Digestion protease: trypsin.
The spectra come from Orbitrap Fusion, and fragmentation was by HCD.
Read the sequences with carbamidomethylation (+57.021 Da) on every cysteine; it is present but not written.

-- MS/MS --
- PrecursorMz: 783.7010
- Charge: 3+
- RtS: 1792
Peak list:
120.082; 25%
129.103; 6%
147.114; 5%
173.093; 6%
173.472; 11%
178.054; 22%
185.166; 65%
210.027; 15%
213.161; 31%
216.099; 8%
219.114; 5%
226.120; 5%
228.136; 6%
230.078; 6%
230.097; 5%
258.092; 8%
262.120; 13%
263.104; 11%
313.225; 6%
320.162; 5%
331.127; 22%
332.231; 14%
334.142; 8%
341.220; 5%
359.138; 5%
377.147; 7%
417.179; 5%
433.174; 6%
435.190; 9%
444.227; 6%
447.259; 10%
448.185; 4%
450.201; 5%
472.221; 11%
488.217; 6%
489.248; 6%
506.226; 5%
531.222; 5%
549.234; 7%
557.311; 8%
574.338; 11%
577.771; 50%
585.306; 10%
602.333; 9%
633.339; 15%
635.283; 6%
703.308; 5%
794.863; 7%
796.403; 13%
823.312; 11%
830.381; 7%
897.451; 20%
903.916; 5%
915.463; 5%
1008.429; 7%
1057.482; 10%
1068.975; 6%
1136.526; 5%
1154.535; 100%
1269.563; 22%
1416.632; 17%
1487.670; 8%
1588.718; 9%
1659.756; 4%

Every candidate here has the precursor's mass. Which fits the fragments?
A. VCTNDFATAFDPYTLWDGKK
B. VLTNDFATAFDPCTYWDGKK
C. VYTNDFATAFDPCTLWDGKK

Pick B, VLTNDFATAFDPCTYWDGKK.

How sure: 99%
Identified fragments:
  120.082 immonium F
  129.103 y1-H2O
  147.114 y1
  173.093 internal-AT
  185.166 a2
  213.161 b2
  216.099 internal-TN
  219.114 internal-FA
  230.078 internal-ND
  230.097 internal-PC-CO
  258.092 internal-PC
  263.104 internal-DF
  320.162 internal-FAT
  331.127 internal-TND
  332.231 y3
  334.142 internal-DFA
  359.138 internal-PCT
  377.147 internal-NDF
  435.190 internal-DFAT
  447.259 y4
  448.185 internal-NDFA
  577.771 y9 2+
  633.339 y5
  635.283 y10 2+
  794.863 y13 2+
  796.403 y6
  823.312 internal-PCTYWD
  830.381 y14 2+
  897.451 y7
  903.916 y15 2+
  915.463 b9-H2O
  1057.482 y8
  1068.975 y18 2+
  1136.526 y9-H2O
  1154.535 y9
  1269.563 y10
  1416.632 y11
  1487.670 y12
  1588.718 y13
  1659.756 y14